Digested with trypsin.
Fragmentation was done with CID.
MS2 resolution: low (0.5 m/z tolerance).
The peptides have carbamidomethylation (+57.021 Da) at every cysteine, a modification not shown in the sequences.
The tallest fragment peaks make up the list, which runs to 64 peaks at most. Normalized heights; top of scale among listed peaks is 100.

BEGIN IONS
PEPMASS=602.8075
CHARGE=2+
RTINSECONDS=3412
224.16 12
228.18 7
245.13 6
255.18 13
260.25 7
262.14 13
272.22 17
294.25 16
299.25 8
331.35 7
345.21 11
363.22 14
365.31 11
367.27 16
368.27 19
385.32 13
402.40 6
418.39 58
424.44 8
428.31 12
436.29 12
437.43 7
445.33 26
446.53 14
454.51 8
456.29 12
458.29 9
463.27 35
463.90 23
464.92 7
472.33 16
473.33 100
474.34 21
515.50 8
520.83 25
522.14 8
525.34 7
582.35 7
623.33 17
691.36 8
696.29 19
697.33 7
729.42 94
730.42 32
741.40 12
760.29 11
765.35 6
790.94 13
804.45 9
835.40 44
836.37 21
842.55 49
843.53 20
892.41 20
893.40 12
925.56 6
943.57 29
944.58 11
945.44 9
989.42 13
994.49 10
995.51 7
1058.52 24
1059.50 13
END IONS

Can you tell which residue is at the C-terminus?
That is lysine (K).

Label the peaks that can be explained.
260.25 = y2 +LK, 331.35 = y3 +A, 445.33 = y4 +N, 582.35 = y5 +H, 729.42 = y6 +F, 365.31 = y6^2, 842.55 = y7 +L, 943.57 = y8 +T, 472.33 = y8^2, 262.14 = b2 +M[+15.9949]N, 363.22 = b3 +T, 623.33 = b5 +LF, 760.29 = b6 +H, 473.33 = b8^2 +NA, 1058.52 = b9 +L, 428.31 = y4-NH3, 925.56 = y8-H2O, 463.27 = y8-H2O^2, 245.13 = b2-NH3, 345.21 = b3-H2O, 458.29 = b4-H2O, 730.42 = y6 isotope, 843.53 = y7 isotope, 944.58 = y8 isotope, 1059.50 = b9 isotope

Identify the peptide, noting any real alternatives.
{"M[+15.9949]NTLFHNALK": "fairly confident, 90%"}

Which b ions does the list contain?
b2, b3, b5, b6, b8 and b9.

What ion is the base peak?
It is b8^2 at m/z 473.33: the first 8 residues (MNTLFHNA), charge 2+.

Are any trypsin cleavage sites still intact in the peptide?
Zero missed sites.

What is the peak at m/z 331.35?
mz=331.35; ion=y3; description=the last 3 residues (ALK), charge 1+